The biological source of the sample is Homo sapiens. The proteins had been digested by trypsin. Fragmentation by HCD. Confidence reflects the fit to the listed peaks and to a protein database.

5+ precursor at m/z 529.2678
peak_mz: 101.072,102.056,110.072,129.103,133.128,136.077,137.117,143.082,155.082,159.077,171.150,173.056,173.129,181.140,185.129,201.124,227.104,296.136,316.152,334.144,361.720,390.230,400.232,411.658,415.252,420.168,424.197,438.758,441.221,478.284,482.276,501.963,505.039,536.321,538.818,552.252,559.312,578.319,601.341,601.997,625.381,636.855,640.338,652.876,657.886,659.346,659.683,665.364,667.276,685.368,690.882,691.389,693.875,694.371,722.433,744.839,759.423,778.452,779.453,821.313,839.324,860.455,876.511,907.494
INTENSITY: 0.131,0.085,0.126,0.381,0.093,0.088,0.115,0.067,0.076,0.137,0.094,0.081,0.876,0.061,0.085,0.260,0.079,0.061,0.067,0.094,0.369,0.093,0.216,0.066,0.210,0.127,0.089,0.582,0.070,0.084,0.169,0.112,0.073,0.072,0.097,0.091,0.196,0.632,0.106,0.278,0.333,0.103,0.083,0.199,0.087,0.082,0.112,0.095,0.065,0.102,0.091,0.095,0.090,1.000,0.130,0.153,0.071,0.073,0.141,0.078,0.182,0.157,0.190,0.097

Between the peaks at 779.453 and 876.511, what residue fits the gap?
The interval measures 97.058 and matches proline (P), residue mass 97.053.

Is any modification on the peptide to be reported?
Yes. To be listed: deamidation on N6.

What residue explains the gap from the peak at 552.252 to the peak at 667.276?
Observed 115.024, residue mass 115.027, matched to asparagine (N) with deamidation.

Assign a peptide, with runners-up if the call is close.
ASHQQN(deam)GDAGGDAKVELSPGPPKPAGR [firm, 98%]

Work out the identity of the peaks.
101.07 [immonium Q]; 102.06 [immonium E]; 110.07 [immonium H]; 155.08 [PG internal]; 159.08 [b2]; 173.06 [N(deam)G internal]; 173.13 [LS-CO internal]; 201.12 [LS internal]; 296.14 [b3]; 334.14 [b6^2]; 361.72 [y7^2]; 390.23 [y8^2]; 400.23 [y4]; 411.66 [b8-NH3^2]; 420.17 [b8^2]; 424.20 [b4]; 438.76 [y9^2]; 478.28 [y14^3]; 482.28 [y10^2]; 501.96 [y15^3]; 538.82 [y11^2]; 552.25 [b5]; 559.31 [y17^3]; 578.32 [y18^3]; 602.00 [y19^3]; 625.38 [y6]; 640.34 [y20^3]; 652.88 [y13^2]; 659.35 [y21^3]; 659.68 [y21^3 13C]; 667.28 [b6]; 722.43 [y7]; 779.45 [y8]; 821.31 [b8-H2O]; 839.32 [b8]; 876.51 [y9]

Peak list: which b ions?
b2, b3, b4, b5, b6 and b8.